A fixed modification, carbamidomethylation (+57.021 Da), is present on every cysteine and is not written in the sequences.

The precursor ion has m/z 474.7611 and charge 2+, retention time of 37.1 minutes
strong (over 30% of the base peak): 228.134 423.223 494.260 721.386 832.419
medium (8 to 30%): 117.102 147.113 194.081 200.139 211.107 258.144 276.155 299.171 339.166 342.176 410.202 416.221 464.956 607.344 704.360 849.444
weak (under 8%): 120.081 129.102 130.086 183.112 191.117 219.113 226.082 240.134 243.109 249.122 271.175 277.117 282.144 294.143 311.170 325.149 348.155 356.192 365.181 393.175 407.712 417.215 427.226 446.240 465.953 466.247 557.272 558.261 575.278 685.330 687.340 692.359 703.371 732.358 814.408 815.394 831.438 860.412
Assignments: y1+ +K at 147.113, y2+ +E at 276.155, y3+ +F at 423.223, y4+ +A at 494.260, y5+ +L at 607.344, y6+ +N at 721.386, y7+ +Q at 849.444, b2+ +VQ at 228.134, b3+ +N at 342.176, y1-H2O+ at 129.102, y1-NH3+ at 130.086, y2-H2O+ at 258.144, y6-H2O+ at 703.371, y6-NH3+ at 704.360, y7-H2O+ at 831.438, y7-NH3+ at 832.419, y7-H2O++ at 416.221, b2-NH3+ at 211.107, b3-NH3+ at 325.149, a2+ at 200.139, prec-NH3++ at 466.247, internal-AF-CO at 191.117, internal-AF at 219.113, internal-QN at 243.109, internal-FE-CO at 249.122, internal-FE at 277.117, internal-NLA at 299.171, internal-AFE at 348.155, internal-QNL at 356.192, internal-QNLA at 427.226, internal-NLAF at 446.240, immonium F at 120.081
Peptide matches:
1. VQNLAFEK - confident, 99%
PTMs: none | Mass error: +0.0 ppm | Share of listed intensity explained: 79% | Bonds covered: 7 of 7 | Measured neutral mass: 947.508 Da | Order not shown by the fragments: none

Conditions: Sample from Homo sapiens. Peptides were produced with trypsin as the protease. MS2 fragmentation method: HCD.